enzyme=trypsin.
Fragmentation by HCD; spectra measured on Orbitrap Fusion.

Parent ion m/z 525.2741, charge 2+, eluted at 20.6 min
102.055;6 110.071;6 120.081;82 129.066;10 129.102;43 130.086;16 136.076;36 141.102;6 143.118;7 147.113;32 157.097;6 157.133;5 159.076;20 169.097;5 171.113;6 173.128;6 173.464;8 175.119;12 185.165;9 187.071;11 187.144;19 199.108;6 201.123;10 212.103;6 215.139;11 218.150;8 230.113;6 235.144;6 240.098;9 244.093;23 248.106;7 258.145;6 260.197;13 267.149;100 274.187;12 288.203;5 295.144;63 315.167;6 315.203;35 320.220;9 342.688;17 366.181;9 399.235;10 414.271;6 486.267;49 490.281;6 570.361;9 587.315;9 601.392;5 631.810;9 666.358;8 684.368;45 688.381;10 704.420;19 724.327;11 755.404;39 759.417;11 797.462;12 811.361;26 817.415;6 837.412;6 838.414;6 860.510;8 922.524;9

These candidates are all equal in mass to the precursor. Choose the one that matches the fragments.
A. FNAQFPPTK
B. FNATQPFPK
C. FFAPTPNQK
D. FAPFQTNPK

Candidate C.

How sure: confident, 99%
Peak identities: 120.08 is immonium F; 129.10 is y1-H2O; 130.09 is y1-NH3; 141.10 is internal AP-CO; 147.11 is y1; 169.10 is internal AP; 171.11 is internal PT-CO; 199.11 is internal PT; 212.10 is internal PN; 258.15 is y2-NH3; 267.15 is a2; 295.14 is b2; 342.69 is y6^2; 366.18 is b3; 486.27 is y4; 587.32 is y5; 666.36 is y6-H2O; 684.37 is y6; 755.40 is y7